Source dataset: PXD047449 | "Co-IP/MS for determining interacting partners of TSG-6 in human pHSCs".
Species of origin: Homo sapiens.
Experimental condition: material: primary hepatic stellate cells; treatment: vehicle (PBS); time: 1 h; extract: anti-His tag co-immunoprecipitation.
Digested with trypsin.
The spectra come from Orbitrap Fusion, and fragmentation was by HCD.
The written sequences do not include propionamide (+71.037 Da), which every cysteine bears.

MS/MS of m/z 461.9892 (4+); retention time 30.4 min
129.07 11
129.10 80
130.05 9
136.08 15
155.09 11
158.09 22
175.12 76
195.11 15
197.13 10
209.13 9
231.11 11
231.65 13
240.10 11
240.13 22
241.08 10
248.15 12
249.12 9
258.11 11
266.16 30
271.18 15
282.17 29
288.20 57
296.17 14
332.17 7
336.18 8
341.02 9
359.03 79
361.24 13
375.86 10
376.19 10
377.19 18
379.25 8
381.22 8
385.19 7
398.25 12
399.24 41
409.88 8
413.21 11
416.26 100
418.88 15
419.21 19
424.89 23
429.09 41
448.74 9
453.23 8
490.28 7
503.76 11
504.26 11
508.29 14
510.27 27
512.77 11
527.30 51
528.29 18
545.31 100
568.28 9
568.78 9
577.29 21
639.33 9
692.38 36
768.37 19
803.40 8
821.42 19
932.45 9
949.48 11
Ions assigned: 175.12 [y1 +R] | 288.20 [y2 +L] | 416.26 [y3 +Q] | 545.31 [y4 +E] | 692.38 [y5 +F] | 821.42 [y6 +E] | 949.48 [y7 +Q] | 266.16 [b2 +HK] | 379.25 [b3 +L] | 508.29 [b4 +E] | 639.33 [b5 +M] | 768.37 [b6 +E] | 448.74 [b7 2+ +K] | 512.77 [b8 2+ +Q] | 577.29 [b9 2+ +E] | 385.19 [b9 3+] | 158.09 [y1-NH3] | 271.18 [y2-NH3] | 398.25 [y3-H2O] | 399.24 [y3-NH3] | 527.30 [y4-H2O] | 803.40 [y6-H2O] | 932.45 [y7-NH3] | 248.15 [b2-H2O] | 361.24 [b3-H2O] | 490.28 [b4-H2O] | 503.76 [b8-H2O 2+] | 504.26 [b8-NH3 2+] | 568.28 [b9-H2O 2+] | 240.10 [internal QE-H2O] | 258.11 [internal QE] | 568.78 [b9-H2O 2+ isotope]
Putative peptide: HKLEMEKQEFEQLR
Certainty: almost certain
Formula: C80H129N23O25S; Calculated monoisotopic mass: 1843.9251 Da; Error: +1.4 ppm; Intensity explained: 57%; Order not shown by the fragments: H1-K2